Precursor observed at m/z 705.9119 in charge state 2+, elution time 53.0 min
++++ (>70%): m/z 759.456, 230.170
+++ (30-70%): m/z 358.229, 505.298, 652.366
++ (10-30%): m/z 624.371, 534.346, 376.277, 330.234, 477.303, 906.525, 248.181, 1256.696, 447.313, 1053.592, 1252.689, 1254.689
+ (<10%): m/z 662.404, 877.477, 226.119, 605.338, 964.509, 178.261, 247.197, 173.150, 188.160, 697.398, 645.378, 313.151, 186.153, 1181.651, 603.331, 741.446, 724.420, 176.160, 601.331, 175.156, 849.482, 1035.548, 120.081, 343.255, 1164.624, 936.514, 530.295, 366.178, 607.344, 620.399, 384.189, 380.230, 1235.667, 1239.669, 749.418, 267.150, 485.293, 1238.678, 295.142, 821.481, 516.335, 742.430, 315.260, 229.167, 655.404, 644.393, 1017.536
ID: (+229.16)-QFFPQSAK(+229.16) [high, 99%]
Elemental formula: C61[13C]8H105N13[15N]2O16
Precursor neutral mass: 1409.809 Da
Residues the ladder does not order: none
Ions assigned: 376.277 y1, 447.313 y2, 534.346 y3, 662.404 y4, 759.456 y5, 380.230 y5²⁺, 906.525 y6, 1053.592 y7, 358.229 b1, 505.298 b2, 652.366 b3, 749.418 b4, 877.477 b5, 964.509 b6, 1035.548 b7, 516.335 y3-H2O, 644.393 y4-H2O, 645.378 y4-NH3, 741.446 y5-H2O, 742.430 y5-NH3, 1017.536 b7-H2O, 330.234 a1, 477.303 a2, 624.371 a3, 849.482 a5, 936.514 a6, 697.398 precursor-NH3²⁺, 226.119 internal-PQ, 267.150 internal-FF-CO, 295.142 internal-FF, 313.151 internal-PQS, 384.189 internal-PQSA, 120.081 immonium F, 230.170 intact tag

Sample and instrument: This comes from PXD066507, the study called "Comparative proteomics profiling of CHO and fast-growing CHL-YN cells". Species: Cricetulus griseus. Conditions of this sample: tmt channels: CHO-K1-IgG cells, CHL-YN-IgG cells, lung tissue (triplicates); fraction: 24. enzyme=trypsin. Instrument: Orbitrap Fusion Lumos, HCD.